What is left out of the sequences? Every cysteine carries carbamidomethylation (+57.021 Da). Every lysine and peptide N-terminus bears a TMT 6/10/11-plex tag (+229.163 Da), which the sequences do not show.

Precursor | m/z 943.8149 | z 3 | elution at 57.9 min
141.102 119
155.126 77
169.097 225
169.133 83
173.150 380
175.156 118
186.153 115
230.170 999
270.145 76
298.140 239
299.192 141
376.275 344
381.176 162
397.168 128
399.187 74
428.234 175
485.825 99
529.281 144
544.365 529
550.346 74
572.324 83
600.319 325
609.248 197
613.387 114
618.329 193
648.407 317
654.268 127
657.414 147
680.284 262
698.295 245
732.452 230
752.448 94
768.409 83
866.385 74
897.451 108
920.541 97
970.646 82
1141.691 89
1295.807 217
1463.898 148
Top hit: S(ph)ETAPAETATPAPVEKS(ph)PAK, probability 0.99
PTMs: phosphorylation on S1 and phosphorylation on S17; Precursor mass error: +0.4 ppm; Explained intensity: 75%; Backbone bonds with an ion: 5 of 19; Source protein: Histone H1.5 (H1-5, P16401); Measured neutral mass: 2828.423 Da
Matched peaks:
ion	m/z
whole tag	230.17
y3	544.37
y1	376.28
b4-H3PO4	600.32
y8-H3PO4++	648.41
b4-H2O	680.28
b4	698.30
internal-PAE	298.14
y10-H3PO4++	732.45
internal-AP	169.10
y8-H3PO4	1295.81
b3-H2O	609.25
b2-H3PO4	428.23
y10-H3PO4	1463.90
b3-H3PO4	529.28
b1	397.17
internal-AP-CO	141.10
y4-H3PO4	613.39
b7-H3PO4	897.45
y5-H3PO4++	485.83
b6-H3PO4	768.41
y5-H3PO4	970.65
internal-TAP	270.15
internal-ETAP	399.19
y6-H3PO4++	550.35
b6	866.39

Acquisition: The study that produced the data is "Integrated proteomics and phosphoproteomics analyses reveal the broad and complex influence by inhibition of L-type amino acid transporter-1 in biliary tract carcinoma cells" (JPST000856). The sample originates from Homo sapiens. Sample details: strain: HuCCT1; material: biliary tract cancer cells; extract: IMAC phosphopeptide enrichment. Digestion: trypsin. The instrument was Q Exactive.